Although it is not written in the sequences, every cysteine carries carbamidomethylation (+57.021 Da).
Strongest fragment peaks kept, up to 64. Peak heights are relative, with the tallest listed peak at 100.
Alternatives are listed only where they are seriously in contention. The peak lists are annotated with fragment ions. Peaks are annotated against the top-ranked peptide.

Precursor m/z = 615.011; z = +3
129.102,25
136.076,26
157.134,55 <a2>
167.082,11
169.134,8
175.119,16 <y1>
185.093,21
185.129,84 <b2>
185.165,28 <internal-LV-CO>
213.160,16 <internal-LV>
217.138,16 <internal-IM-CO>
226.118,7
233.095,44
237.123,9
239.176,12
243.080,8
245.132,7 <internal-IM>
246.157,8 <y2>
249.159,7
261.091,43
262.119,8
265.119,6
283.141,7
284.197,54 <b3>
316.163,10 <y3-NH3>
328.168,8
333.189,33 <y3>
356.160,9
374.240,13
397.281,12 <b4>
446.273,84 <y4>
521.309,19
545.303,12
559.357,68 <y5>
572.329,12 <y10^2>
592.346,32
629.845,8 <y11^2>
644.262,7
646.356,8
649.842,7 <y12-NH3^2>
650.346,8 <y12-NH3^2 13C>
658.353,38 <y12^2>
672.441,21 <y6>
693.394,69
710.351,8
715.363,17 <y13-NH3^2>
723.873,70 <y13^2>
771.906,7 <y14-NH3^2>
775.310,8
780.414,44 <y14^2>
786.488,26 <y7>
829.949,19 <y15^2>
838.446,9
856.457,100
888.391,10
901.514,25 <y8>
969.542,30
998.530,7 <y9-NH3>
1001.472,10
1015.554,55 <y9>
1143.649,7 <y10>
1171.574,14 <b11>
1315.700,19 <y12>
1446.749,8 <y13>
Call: ALVIMGDKNDNLILSAR, near certain
Calculated monoisotopic mass: 1842.0033 Da | Share of listed intensity explained: 60% | Bond coverage: 15 of 16 | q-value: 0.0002 | Residues the ladder does not order: A1-L2
Likely co-fragmented peptide: EMIYTAFNIK, 2+, precursor 615.32. Ions: b2 (261.091) | y3 (374.240) | y4 (521.309) | y5 (592.346) | y6 (693.394) | y7 (856.457) | y8 (969.542)

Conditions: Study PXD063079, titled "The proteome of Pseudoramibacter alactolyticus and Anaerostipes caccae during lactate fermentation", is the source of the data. Organisms in this study: Anaerostipes caccae and Pseudoramibacter alactolyticus. Conditions of this sample: material: cells; time: mid-exponential phase. Digestion enzyme: trypsin. Instrument: Q Exactive; fragmentation: HCD.